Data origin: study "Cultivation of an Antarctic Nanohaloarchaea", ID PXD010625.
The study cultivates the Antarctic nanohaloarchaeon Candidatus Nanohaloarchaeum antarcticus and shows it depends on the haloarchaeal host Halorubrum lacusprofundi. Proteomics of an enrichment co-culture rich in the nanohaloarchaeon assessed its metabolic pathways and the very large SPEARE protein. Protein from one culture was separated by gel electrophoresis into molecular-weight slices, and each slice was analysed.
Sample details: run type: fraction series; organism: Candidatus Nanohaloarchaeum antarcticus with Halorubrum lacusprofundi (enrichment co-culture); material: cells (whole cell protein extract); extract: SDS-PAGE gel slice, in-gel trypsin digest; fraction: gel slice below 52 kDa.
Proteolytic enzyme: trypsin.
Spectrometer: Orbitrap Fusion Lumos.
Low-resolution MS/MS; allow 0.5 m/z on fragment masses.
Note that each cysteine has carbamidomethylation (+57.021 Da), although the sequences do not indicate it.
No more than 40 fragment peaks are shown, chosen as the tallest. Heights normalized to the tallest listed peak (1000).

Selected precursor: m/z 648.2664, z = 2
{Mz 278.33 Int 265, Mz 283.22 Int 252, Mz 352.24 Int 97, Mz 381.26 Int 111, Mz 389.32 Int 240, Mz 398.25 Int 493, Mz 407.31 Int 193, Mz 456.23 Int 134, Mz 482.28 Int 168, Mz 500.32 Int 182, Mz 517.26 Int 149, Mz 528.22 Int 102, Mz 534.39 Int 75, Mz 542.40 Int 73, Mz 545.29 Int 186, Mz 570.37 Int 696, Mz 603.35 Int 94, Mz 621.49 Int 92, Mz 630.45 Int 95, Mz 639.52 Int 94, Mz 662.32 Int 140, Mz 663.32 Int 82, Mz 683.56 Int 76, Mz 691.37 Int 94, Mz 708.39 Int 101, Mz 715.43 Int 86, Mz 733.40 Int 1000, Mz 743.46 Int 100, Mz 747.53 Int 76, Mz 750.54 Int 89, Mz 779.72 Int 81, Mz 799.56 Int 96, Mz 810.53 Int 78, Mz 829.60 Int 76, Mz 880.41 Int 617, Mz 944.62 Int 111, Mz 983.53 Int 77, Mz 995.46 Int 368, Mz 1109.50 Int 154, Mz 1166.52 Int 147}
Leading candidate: EGNDFYYEMK (0.99)
Mass error: +0.5 ppm
Explained intensity: 66%
Bond coverage: 8 of 9
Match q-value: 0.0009
Neutral mass: 1294.518 Da
Stretches of unproven order: M9-K10
Peak annotations: 278.33 y2 | 407.31 y3 | 570.37 y4 | 733.40 y5 | 880.41 y6 | 995.46 y7 | 1109.50 y8 | 1166.52 y9 | 389.32 y3-18 | 715.43 y5-18 | 283.22 b3-18 | 398.25 b4-18 | 545.29 b5-18 | 708.39 b6-18 | 639.52 precursor-18^2+